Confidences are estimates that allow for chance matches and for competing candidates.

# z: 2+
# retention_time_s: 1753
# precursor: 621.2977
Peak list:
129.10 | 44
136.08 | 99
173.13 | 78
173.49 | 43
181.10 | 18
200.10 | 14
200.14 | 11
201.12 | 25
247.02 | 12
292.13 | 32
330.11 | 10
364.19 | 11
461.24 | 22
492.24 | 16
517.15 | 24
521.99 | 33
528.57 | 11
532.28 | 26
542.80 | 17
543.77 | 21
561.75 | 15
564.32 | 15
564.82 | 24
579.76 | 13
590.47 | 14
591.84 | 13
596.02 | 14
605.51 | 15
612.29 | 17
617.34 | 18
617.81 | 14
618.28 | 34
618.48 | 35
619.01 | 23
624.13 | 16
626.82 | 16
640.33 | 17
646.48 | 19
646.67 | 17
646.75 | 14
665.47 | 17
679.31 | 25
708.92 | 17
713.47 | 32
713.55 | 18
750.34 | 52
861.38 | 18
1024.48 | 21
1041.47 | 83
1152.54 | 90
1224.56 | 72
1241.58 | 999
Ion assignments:
461.24 → y4
532.28 → y5
679.31 → y6
750.34 → y7
1041.47 → y9
201.12 → b2
364.19 → b3
492.24 → b4
1024.48 → b9
1152.54 → b10
200.10 → y2-H2O
861.38 → y8-NH3
173.13 → a2
612.29 → prec-H2O^2+
1241.58 → prec
136.08 → immonium Y
Assignment: SLYQAM(+15.99)AKDQA, probability 99%
Modified residues: oxidation on M6 | Molecular formula: C52H84N14O19S | Theoretical neutral mass: 1240.5758 Da | Precursor mass error: +4.1 ppm | Share of listed intensity explained: 67% | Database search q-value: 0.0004 | Protein: Serpin H1 (SERPINH1, P50454) | Taxon: Homo sapiens | Residues the ladder does not order: S1-L2, K8-D9

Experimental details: Origin (species): Homo sapiens. The study characterises the HLA class I immunopeptidome of an Ewing sarcoma cell line expressing HLA-A*02:01 to find presented epitopes of the tumour-associated antigen LOXHD1. Cells were analysed before and after interferon gamma exposure, and the eluted peptides were fractionated into pools before LC-MS. Recorded for this sample: run type: fraction series; strain: SK-N-MC expressing HLA-A*02:01; material: cells; health: Ewing sarcoma; treatment: untreated; extract: HLA class I peptides (bb7.2 immunoprecipitation); fraction: 6. Protease: none. The data come from Orbitrap Fusion.